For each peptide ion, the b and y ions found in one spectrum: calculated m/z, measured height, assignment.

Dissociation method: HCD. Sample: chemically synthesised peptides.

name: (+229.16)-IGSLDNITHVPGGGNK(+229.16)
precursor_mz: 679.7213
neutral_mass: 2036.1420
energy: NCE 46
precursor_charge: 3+
m_z: [343.254, 376.276, 379.722, 400.276, 487.308, 490.319, 547.340, 600.392, 604.362, 661.383, 715.419, 758.436, 829.462, 857.504, 942.546, 1043.593]
RelativeIntensity: [25, 21, 3, 13, 35, 6, 6, 22, 11, 25, 88, 57, 100, 3, 17, 9]
annotation: ["b1", "y1", "y6^2", "b2", "b3", "y2", "y3", "b4", "y4", "y5", "b5", "y6", "b6", "y7", "b7", "b8"]

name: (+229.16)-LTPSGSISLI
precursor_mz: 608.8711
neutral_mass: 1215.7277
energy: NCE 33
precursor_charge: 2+
m_z: [132.102, 245.186, 332.218, 343.254, 444.302, 445.302, 628.387, 685.408, 772.440, 773.440, 885.524, 972.556, 1085.640]
RelativeIntensity: [9, 26, 5, 6, 30, 7, 15, 39, 100, 28, 35, 49, 8]
annotation: ["y1", "y2", "y3", "b1", "b2", "y4", "b4", "b5", "b6", "y8", "b7", "b8", "b9"]

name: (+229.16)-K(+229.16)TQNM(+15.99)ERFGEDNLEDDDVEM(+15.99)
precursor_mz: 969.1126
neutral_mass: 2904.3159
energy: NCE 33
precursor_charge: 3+
m_z: [166.053, 294.218, 295.096, 344.742, 394.164, 408.771, 465.792, 587.428, 603.831, 681.882, 783.927, 848.448, 905.962, 930.577, 1019.525, 1084.046, 1141.560, 1199.073, 1256.587, 1306.121, 1370.642]
RelativeIntensity: [100, 3, 55, 3, 9, 5, 5, 11, 5, 8, 3, 8, 48, 3, 12, 15, 15, 15, 79, 17, 9]
annotation: ["y1", "b1^2", "y2", "b2^2", "y3", "b3^2", "b4^2", "b1", "b6^2", "b7^2", "b9^2", "b10^2", "b11^2", "b4", "b13^2", "b14^2", "b15^2", "b16^2", "b17^2", "b18^2", "b19^2"]

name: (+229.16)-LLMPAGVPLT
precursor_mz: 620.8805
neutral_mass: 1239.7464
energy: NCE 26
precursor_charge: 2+
m_z: [233.150, 330.202, 587.379, 755.469, 812.490, 911.559]
RelativeIntensity: [2, 42, 12, 3, 27, 100]
annotation: ["y2", "y3", "b3", "b5", "b6", "b7"]

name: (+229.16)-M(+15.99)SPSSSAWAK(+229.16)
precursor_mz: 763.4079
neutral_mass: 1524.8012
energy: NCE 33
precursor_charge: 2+
m_z: [376.276, 377.206, 447.313, 464.238, 531.793, 575.309, 633.392, 648.322, 704.429, 735.354, 791.461, 822.386, 878.493, 893.424, 965.525, 1062.578, 1079.503, 1149.610]
RelativeIntensity: [90, 54, 68, 42, 7, 7, 45, 4, 31, 4, 28, 9, 19, 9, 9, 100, 9, 50]
annotation: ["y1", "b1", "y2", "b2", "y8^2", "y9^2", "y3", "b4", "y4", "b5", "y5", "b6", "y6", "b7", "y7", "y8", "b8", "y9"]

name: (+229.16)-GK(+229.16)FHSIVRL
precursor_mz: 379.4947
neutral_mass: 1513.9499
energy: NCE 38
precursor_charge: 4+
m_z: [287.192, 288.203, 310.197, 322.728, 339.208, 362.727, 387.271, 396.263, 464.792, 500.355, 508.308, 587.388, 644.450, 724.446]
RelativeIntensity: [6, 7, 3, 71, 6, 1, 72, 100, 18, 25, 4, 43, 1, 3]
annotation: ["b1", "y2", "b4^3", "b2^2", "b5^3", "y6^2", "y3", "b3^2", "b4^2", "y4", "b5^2", "y5", "b2", "y6"]

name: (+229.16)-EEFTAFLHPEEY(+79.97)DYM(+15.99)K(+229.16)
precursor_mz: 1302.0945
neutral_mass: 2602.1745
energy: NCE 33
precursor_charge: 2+
m_z: [359.213, 376.276, 488.255, 523.311, 635.324, 686.374, 736.371, 801.401, 807.409, 954.477, 1067.561, 1204.620, 1399.569, 1536.628, 1649.712, 1917.815]
RelativeIntensity: [11, 32, 18, 5, 20, 30, 23, 5, 38, 71, 100, 95, 58, 13, 6, 9]
annotation: ["b1", "y1", "b2", "y2", "b3", "y3", "b4", "y4", "b5", "b6", "b7", "b8", "y8", "y9", "y10", "b13"]

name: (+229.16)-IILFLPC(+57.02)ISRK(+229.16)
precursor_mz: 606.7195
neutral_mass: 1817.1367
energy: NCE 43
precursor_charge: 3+
m_z: [266.692, 310.208, 343.254, 366.750, 376.276, 446.765, 456.338, 495.292, 532.377, 551.834, 569.422, 619.409, 625.368, 681.910, 716.491, 721.941, 732.493, 738.452, 829.575, 892.524, 989.576, 1086.658, 1102.660, 1249.729, 1362.813, 1475.897]
RelativeIntensity: [3, 3, 90, 5, 44, 2, 75, 40, 5, 14, 100, 5, 23, 24, 81, 3, 3, 26, 33, 9, 63, 4, 15, 15, 9, 3]
annotation: ["y2^2", "y3^2", "b1", "y4^2", "y1", "y5^2", "b2", "y6^2", "y2", "y7^2", "b3", "y3", "y8^2", "y9^2", "b4", "b10^2", "y4", "y10^2", "b5", "y5", "y6", "b7", "y7", "y8", "y9", "y10"]

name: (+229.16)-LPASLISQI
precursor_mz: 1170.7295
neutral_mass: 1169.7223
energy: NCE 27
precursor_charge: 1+
m_z: [260.160, 343.254, 347.193, 440.307, 460.277, 511.344, 598.376, 660.393, 711.460, 824.544, 828.483, 911.576, 1039.635]
RelativeIntensity: [1, 61, 2, 3, 3, 19, 21, 1, 60, 100, 77, 42, 41]
annotation: ["y2", "b1", "y3", "b2", "y4", "b3", "b4", "y6", "b5", "b6", "y8", "b7", "b8"]

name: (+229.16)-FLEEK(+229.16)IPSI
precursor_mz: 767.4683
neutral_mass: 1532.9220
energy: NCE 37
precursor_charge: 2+
m_z: [219.134, 316.187, 377.239, 429.271, 490.323, 553.337, 609.879, 619.365, 658.405, 701.921, 748.408, 786.529, 915.571, 1044.614, 1105.666, 1157.698, 1218.750]
RelativeIntensity: [6, 21, 36, 2, 16, 100, 87, 18, 5, 14, 17, 6, 6, 6, 8, 6, 5]
annotation: ["y2", "y3", "b1", "y4", "b2", "b5^2", "b6^2", "b3", "b7^2", "b8^2", "b4", "y5", "y6", "y7", "b5", "y8", "b6"]

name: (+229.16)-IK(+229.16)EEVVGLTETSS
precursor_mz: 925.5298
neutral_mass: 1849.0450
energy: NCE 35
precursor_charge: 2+
m_z: [106.050, 193.082, 294.130, 343.254, 524.220, 578.871, 607.381, 663.924, 714.447, 778.969, 829.492, 873.008, 958.597, 1057.666, 1156.734, 1213.756, 1326.840, 1427.887, 1556.930]
RelativeIntensity: [2, 7, 6, 5, 1, 48, 100, 55, 33, 28, 12, 3, 19, 21, 12, 15, 9, 2, 2]
annotation: ["y1", "y2", "y3", "b1", "y5", "b6^2", "b7^2", "b8^2", "b9^2", "b10^2", "b11^2", "b12^2", "b4", "b5", "b6", "b7", "b8", "b9", "b10"]

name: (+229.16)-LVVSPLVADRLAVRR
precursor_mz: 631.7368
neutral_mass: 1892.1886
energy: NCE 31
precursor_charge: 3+
m_z: [175.119, 307.708, 343.254, 385.759, 442.323, 541.391, 614.410, 628.423, 633.394, 640.400, 676.910, 696.942, 726.444, 732.461, 770.511, 775.978, 781.995, 838.560, 860.046, 937.628, 1123.692]
RelativeIntensity: [100, 4, 22, 34, 15, 10, 5, 13, 2, 9, 4, 3, 7, 2, 1, 8, 7, 11, 49, 2, 10]
annotation: ["y1", "y5^2", "b1", "y6^2", "b2", "b3", "y5", "b4", "y11^2", "b10^2", "y12^2", "b11^2", "y13^2", "b12^2", "y6", "y14^2", "b13^2", "b6", "b14^2", "b7", "b9"]

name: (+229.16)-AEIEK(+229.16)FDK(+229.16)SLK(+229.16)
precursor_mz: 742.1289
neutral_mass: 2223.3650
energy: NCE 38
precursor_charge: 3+
m_z: [301.207, 376.276, 430.250, 467.328, 489.360, 524.842, 543.334, 576.392, 598.376, 646.369, 672.377, 777.005, 824.997, 841.526, 868.513, 898.068, 933.650, 962.590, 1291.730]
RelativeIntensity: [41, 61, 62, 100, 23, 10, 23, 28, 12, 73, 30, 23, 22, 8, 15, 16, 56, 28, 51]
annotation: ["b1", "y1", "b2", "y4^2", "y2", "y5^2", "b3", "y3", "y6^2", "b7^2", "b4", "y7^2", "b8^2", "y8^2", "b9^2", "y9^2", "y4", "y10^2", "b7"]

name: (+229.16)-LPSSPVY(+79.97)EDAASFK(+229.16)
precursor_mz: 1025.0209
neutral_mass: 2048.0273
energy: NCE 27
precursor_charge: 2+
m_z: [343.254, 376.276, 440.307, 523.344, 527.339, 610.376, 614.371, 681.413, 718.339, 752.450, 761.855, 810.492, 853.897, 867.477, 996.520, 1182.565, 1239.550, 1297.591, 1368.629, 1435.671, 1439.666, 1522.703, 1706.788]
RelativeIntensity: [100, 15, 2, 8, 12, 11, 23, 5, 4, 23, 2, 2, 32, 3, 3, 1, 2, 9, 1, 11, 3, 4, 25]
annotation: ["b1", "y1", "b2", "y2", "b3", "y3", "b4", "y4", "y10^2", "y5", "y11^2", "b6", "y13^2", "y6", "y7", "b8", "y8", "b9", "b10", "y10", "b11", "y11", "y13"]